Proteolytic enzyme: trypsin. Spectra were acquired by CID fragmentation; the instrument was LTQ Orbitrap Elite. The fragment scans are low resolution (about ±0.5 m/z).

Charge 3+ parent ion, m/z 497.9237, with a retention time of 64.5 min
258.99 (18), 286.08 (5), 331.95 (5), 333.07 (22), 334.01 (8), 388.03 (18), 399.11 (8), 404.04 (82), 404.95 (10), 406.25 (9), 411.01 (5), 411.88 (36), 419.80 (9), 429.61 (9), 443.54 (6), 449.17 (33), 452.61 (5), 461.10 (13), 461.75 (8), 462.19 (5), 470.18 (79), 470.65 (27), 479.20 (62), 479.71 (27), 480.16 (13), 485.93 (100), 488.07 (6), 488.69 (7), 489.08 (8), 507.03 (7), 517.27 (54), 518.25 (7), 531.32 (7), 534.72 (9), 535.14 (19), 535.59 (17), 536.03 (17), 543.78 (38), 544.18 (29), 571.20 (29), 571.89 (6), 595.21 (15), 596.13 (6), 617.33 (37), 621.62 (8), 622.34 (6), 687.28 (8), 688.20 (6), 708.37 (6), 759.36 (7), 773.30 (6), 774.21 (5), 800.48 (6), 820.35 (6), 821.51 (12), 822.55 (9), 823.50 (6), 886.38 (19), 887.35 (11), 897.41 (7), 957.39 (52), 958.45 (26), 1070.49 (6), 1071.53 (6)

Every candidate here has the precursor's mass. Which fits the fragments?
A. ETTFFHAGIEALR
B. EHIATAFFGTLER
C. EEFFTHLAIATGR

The answer is C, EEFFTHLAIATGR. Counting the matched b and y ions gives 4 for A, 4 for B and 11 for C.

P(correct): 99%
Peak assignments:
333.07 → y3
404.04 → y4
517.27 → y5
419.80 → y8^2
470.18 → y9^2
543.78 → y10^2
617.33 → y11^2
411.88 → y11^3
258.99 → b2
452.61 → b7^2
488.07 → b8^2
820.35 → y8-18
534.72 → y10-18^2
388.03 → b3-18
773.30 → b6-18
886.38 → b7-18
957.39 → b8-18
479.20 → b8-18^2
1070.49 → b9-18
571.20 → b10-18^2 or y6-17
404.95 → y4 M+1
518.25 → y5 M+1
887.35 → b7-18 M+1
958.45 → b8-18 M+1